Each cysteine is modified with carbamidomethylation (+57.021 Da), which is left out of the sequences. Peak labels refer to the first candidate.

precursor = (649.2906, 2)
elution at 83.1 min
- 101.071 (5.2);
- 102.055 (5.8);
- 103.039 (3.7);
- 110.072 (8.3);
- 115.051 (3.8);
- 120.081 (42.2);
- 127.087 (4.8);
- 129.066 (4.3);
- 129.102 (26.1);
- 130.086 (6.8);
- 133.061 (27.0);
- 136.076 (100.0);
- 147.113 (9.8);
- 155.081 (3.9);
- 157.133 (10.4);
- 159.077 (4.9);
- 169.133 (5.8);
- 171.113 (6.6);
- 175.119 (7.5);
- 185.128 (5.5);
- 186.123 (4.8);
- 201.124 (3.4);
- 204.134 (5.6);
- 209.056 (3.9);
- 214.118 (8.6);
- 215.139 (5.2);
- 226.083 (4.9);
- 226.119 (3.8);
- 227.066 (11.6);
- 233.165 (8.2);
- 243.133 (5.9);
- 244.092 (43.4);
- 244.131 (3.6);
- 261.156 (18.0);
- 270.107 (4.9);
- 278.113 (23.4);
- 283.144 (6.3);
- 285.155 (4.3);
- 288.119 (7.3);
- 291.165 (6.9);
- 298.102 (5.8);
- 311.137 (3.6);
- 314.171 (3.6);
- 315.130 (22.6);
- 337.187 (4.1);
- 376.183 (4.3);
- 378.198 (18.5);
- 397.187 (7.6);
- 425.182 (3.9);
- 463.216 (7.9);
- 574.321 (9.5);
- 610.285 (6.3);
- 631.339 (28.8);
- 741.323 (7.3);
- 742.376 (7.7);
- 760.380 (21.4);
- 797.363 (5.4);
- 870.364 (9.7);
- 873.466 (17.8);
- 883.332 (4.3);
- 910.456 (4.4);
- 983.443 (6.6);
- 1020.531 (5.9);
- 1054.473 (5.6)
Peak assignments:
m/z 101.071: immonium Q
m/z 102.055: immonium E
m/z 120.081: immonium F
m/z 129.102: y1-H2O
m/z 130.086: y1-NH3
m/z 147.113: y1
m/z 226.083: b2-H2O
m/z 227.066: b2-NH3
m/z 244.092: b2
m/z 244.131: y2-NH3
m/z 261.156: y2
m/z 298.102: b3-NH3
m/z 314.171: int(ALE)
m/z 315.130: b3
m/z 376.183: y3
m/z 463.216: y4
m/z 610.285: y5
m/z 741.323: y6
m/z 870.364: y7
m/z 983.443: y8
Assignment: DQALEMFSDNK
Chance of being right: 99%
Precursor mass error: +0.8 ppm
Share of listed intensity explained: 36%
Backbone bonds with an ion: 9 of 10
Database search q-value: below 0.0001
Observed mass: 1296.567 Da
Likely also present: GGYFLEGPVSGSK, charge 2, m/z 649.32; its peaks: b2 115.051, b3 278.113, y3 291.165, y4 378.198, b4 425.182, y6 574.321, y7 631.339, y8 760.380, y9 873.466, y10 1020.531

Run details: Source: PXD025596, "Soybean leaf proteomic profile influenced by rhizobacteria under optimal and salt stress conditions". Source organism: Glycine max. Conditions of this sample: material: leaf; setting: growth chamber, vermiculite; time: 28 days after planting. Digestion: trypsin. The instrument in this experiment was Q Exactive HF.